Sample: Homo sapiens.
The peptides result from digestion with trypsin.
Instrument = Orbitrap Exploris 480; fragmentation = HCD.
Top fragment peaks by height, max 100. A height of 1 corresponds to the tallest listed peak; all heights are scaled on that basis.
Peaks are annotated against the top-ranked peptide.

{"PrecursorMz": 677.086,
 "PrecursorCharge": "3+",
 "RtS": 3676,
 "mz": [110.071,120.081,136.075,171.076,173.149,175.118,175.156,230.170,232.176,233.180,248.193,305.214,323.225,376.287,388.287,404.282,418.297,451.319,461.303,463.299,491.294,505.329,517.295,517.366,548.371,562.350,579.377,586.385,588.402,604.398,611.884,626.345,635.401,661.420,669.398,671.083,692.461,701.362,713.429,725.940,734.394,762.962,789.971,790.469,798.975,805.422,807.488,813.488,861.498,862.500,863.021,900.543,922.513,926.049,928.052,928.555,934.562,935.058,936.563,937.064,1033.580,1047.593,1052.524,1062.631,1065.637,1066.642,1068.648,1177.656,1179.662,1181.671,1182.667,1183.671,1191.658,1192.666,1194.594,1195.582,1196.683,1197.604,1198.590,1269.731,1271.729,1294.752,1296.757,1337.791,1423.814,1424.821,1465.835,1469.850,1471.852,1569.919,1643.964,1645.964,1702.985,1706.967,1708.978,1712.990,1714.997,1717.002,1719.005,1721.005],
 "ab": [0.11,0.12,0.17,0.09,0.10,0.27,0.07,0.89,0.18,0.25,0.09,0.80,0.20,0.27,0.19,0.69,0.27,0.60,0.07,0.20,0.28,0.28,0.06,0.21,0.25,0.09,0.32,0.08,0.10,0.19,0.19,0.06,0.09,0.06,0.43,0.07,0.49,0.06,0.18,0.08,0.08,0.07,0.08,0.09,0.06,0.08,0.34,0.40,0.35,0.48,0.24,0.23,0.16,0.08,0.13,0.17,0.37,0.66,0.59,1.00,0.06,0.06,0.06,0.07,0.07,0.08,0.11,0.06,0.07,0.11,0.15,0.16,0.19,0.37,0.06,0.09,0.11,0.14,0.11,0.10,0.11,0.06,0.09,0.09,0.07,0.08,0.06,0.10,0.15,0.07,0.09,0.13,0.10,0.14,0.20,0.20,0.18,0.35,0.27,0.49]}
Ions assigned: none
Best hit: no confident match
Measured neutral mass: 2028.236 Da